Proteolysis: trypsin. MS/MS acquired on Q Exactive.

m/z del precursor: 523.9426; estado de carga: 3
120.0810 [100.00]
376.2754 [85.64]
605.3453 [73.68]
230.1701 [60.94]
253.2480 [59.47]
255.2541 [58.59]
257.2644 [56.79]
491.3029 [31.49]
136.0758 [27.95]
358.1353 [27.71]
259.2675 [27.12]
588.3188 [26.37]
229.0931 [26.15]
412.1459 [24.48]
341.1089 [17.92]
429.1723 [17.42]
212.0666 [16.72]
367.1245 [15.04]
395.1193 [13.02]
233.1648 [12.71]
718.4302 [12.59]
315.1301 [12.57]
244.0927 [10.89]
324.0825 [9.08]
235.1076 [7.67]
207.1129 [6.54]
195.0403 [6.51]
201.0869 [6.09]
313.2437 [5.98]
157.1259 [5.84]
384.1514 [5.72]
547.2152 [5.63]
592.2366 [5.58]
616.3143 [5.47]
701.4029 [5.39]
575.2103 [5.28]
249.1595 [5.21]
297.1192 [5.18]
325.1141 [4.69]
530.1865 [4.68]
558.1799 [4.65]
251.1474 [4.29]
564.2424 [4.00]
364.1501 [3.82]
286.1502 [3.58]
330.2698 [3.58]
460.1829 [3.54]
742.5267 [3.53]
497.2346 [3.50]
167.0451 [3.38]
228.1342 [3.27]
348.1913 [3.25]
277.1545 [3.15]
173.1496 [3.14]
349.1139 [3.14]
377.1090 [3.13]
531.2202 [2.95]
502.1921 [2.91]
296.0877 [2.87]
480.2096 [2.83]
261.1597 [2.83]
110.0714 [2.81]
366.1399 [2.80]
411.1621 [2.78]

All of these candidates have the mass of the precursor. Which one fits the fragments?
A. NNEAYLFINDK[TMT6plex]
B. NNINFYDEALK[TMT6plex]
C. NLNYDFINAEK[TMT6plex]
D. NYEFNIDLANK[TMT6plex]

The peptide is NNEAYLFINDK[TMT6plex] (A). Count the b and y ions that match: 8 for A, 2 for B, 2 for C and 1 for D.

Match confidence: 0.99
Peak labels: 120.0810 [imm. F]; 136.0758 [imm. Y]; 201.0869 [internal-EA]; 207.1129 [internal-AY-CO]; 212.0666 [b2-NH3]; 228.1342 [internal-IN]; 229.0931 [b2]; 230.1701 [whole tag]; 233.1648 [internal-LF-CO]; 235.1076 [internal-AY]; 244.0927 [internal-NE]; 249.1595 [internal-YL-CO]; 261.1597 [internal-LF]; 277.1545 [internal-YL]; 297.1192 [internal-NEA-H2O]; 315.1301 [internal-NEA]; 341.1089 [b3-NH3]; 348.1913 [internal-AYL]; 358.1353 [b3]; 364.1501 [internal-EAY]; 376.2754 [y1]; 411.1621 [b4-H2O]; 412.1459 [b4-NH3]; 429.1723 [b4]; 491.3029 [y2]; 564.2424 [a5]; 575.2103 [b5-NH3]; 588.3188 [y3-NH3]; 592.2366 [b5]; 605.3453 [y3]; 701.4029 [y4-NH3]; 718.4302 [y4]